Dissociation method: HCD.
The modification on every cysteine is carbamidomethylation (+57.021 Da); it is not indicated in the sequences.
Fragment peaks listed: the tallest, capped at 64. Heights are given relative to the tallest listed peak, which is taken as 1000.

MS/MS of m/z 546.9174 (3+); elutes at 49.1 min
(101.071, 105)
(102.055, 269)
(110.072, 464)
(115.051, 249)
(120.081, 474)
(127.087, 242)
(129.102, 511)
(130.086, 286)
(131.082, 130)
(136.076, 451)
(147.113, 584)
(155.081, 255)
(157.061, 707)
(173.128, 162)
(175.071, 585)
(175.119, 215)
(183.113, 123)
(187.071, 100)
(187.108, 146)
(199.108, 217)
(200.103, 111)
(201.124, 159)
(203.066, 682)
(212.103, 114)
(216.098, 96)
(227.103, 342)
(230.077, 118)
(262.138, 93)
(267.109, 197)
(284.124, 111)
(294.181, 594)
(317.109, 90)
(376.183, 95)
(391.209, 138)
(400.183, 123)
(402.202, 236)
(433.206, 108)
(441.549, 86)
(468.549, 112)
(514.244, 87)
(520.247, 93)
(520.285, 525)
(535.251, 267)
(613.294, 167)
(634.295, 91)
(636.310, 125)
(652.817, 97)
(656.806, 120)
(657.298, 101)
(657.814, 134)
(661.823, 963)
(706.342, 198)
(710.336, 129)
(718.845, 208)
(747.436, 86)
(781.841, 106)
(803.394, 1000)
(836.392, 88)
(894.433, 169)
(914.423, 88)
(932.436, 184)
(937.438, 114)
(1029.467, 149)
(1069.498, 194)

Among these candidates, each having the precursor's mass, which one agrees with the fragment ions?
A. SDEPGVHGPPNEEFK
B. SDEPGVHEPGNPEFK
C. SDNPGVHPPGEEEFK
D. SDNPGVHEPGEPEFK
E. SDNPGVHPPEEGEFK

Chosen: D (SDNPGVHEPGEPEFK).

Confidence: 0.99
Peak identities:
102.055  imm. E
110.072  imm. H
120.081  imm. F
127.087  internal PG-CO
129.102  y1-H2O
130.086  y1-NH3
147.113  y1
155.081  internal PG
175.071  a2
187.071  internal GE
199.108  internal EP-CO
203.066  b2
212.103  internal NP
227.103  internal EP
230.077  internal DN
267.109  internal HE
284.124  internal EPG
294.181  y2
317.109  b3
391.209  internal PGVH
402.202  y7 2+
441.549  y12 3+
535.251  y9 2+
613.294  y11 2+
652.817  y12-H2O 2+
661.823  y12 2+
706.342  y6
710.336  y13-NH3 2+
718.845  y13 2+
803.394  y7
914.423  y8-H2O
932.436  y8
1069.498  y9